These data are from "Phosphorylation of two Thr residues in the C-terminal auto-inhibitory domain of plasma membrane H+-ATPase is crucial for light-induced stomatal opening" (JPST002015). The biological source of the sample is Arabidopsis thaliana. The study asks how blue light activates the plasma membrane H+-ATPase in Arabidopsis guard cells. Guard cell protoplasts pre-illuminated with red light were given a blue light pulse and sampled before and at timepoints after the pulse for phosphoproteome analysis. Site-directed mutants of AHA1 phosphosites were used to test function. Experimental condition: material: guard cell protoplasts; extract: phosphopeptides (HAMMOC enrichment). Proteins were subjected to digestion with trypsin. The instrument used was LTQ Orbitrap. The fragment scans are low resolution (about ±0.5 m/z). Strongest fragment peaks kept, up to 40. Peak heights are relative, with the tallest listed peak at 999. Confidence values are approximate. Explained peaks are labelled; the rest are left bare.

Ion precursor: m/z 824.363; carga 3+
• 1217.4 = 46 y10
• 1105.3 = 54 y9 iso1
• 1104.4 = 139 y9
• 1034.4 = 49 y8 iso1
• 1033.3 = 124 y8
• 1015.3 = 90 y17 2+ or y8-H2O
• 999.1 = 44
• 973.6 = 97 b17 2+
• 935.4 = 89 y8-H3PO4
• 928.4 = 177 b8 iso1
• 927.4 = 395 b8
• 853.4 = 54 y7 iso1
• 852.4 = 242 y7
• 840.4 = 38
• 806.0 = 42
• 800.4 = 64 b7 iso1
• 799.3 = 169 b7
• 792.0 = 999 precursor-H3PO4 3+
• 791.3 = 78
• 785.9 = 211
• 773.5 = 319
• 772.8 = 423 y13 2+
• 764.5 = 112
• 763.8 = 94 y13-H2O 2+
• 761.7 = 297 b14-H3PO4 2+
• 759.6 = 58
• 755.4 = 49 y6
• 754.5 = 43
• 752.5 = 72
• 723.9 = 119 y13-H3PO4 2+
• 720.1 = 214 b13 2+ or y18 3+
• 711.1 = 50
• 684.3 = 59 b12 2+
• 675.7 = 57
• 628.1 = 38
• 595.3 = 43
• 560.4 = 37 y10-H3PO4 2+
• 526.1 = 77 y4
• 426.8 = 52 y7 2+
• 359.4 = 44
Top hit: SPEKEEVQPETLAT[Phospho]PTQS[Phospho]PSR (90%); or SPEKEEVQPETLAT[Phospho]PTQSPS[Phospho]R (10%)
Mods: phosphorylation on T14 and phosphorylation on S18
Calculated mass: 2470.0666 Da
Cleavages seen: 8 of 20
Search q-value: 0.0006